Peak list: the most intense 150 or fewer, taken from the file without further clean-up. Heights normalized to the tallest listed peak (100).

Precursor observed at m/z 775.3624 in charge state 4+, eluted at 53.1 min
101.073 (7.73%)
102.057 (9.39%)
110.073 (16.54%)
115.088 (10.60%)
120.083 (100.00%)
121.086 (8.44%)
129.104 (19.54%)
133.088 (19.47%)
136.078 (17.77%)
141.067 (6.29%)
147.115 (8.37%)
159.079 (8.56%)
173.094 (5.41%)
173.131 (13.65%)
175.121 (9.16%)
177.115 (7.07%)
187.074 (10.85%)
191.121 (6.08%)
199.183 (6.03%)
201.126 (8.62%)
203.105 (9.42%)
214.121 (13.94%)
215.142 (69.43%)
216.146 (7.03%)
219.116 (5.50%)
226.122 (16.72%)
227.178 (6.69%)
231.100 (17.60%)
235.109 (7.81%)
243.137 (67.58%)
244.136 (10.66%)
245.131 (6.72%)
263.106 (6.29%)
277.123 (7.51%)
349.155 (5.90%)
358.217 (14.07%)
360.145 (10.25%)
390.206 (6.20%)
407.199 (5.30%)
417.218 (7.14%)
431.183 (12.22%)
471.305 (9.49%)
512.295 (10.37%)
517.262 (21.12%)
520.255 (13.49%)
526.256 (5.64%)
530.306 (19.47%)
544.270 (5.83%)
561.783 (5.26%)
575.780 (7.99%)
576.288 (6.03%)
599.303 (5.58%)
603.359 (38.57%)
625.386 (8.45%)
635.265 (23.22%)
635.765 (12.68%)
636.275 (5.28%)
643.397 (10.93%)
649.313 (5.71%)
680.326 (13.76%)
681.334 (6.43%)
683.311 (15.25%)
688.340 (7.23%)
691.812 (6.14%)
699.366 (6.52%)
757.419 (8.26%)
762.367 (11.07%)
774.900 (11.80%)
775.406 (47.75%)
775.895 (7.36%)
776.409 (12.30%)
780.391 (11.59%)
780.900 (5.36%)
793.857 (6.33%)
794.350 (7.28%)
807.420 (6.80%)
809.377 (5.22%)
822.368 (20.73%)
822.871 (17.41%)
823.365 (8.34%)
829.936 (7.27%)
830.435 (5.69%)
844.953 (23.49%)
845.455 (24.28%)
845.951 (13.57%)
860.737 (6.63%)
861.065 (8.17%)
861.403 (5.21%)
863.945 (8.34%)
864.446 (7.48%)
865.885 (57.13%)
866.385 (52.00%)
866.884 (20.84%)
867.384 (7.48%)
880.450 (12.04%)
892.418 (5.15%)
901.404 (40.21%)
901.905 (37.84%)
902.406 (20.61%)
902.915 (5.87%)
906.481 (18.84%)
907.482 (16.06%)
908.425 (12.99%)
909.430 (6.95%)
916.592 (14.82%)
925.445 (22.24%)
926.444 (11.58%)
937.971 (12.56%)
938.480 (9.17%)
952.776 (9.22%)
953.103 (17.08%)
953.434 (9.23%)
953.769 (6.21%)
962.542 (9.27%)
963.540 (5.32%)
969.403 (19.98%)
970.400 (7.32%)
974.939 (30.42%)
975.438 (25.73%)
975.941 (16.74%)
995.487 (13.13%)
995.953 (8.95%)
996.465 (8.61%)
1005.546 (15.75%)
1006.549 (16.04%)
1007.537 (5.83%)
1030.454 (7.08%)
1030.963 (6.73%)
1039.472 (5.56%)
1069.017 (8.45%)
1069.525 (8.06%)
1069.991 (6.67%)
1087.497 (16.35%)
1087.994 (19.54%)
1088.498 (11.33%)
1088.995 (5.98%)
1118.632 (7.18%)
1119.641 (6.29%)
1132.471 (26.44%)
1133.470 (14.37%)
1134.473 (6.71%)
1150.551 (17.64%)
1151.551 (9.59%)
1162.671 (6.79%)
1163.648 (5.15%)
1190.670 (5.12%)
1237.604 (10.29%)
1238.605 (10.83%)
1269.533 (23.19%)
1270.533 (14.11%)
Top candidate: LEFEKDYPQFASGGFIHYC[+57.0215]EYPNMR, very high
PTMs: carbamidomethylation on C19; Molecular formula: C142H196N34O41S2; Precursor error: +15.0 ppm; Share of listed intensity explained: 56%; Backbone bonds with an ion: 17 of 24
Peak assignments:
y1 +R 175.12
y4 +PNM 517.26
y5 +Y 680.33
y6 +E 809.38
y7 +C[+57.0215] 969.40
y8 +Y 1132.47
y9 +H 1269.53
y9 2+ 635.27
y10 2+ +I 691.81
y12 2+ +GF 793.86
y13 2+ +G 822.37
y14 2+ +S 865.89
y15 2+ +A 901.40
y16 2+ +F 974.94
y18 2+ +PQ 1087.50
y21 3+ +KDY 860.74
y23 3+ +FE 952.78
b2 +LE 243.14
b3 +F 390.21
b7 925.45
b9 +PQ 1150.55
b9 2+ 575.78
b10 2+ +F 649.31
y17-NH3 2+ 1030.45
a2 215.14
internal AS-H2O 141.07
internal AS 159.08
internal FA-CO 191.12
internal FA 219.12
internal PQ 226.12
internal EF 277.12
internal SGGF 349.16
internal KDY 407.20
imm(Q) 101.07
imm(E) 102.06
imm(H) 110.07
imm(F) 120.08
imm(Y) 136.08
imm(F) isotope 121.09
a2 isotope 216.15
y9 2+ isotope 635.77
y5 isotope 681.33
y13 2+ isotope 822.87
y21 3+ isotope 861.07
y21 3+ 2nd isotope 861.40
y14 2+ isotope 866.39
y14 2+ 2nd isotope 866.88
y14 2+ 3rd isotope 867.38
y15 2+ isotope 901.91
y15 2+ 2nd isotope 902.41
y15 2+ 3rd isotope 902.92
b7 isotope 926.44
y23 3+ isotope 953.10
y23 3+ 2nd isotope 953.43
y23 3+ 3rd isotope 953.77
y7 isotope 970.40
y16 2+ isotope 975.44
y16 2+ 2nd isotope 975.94
y17-NH3 2+ isotope 1030.96
y18 2+ isotope 1087.99
y18 2+ 2nd isotope 1088.50
y18 2+ 3rd isotope 1089.00
y8 isotope 1133.47
y8 2nd isotope 1134.47
b9 isotope 1151.55
y9 isotope 1270.53
Likely co-fragmented peptide: TEEALVNQDAFALK (2+), giving y1 147.12, b2 231.10, b3 360.15, b4 431.18, b5 544.27, y8 906.48, y9 1005.55, y10 1118.63

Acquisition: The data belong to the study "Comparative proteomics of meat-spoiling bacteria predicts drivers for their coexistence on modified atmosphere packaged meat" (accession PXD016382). The sample: material: bacterial cells; medium: meat simulation medium; time: exponential growth phase. Cleaved with trypsin. Recorded with HCD fragmentation (instrument: Q Exactive HF-X).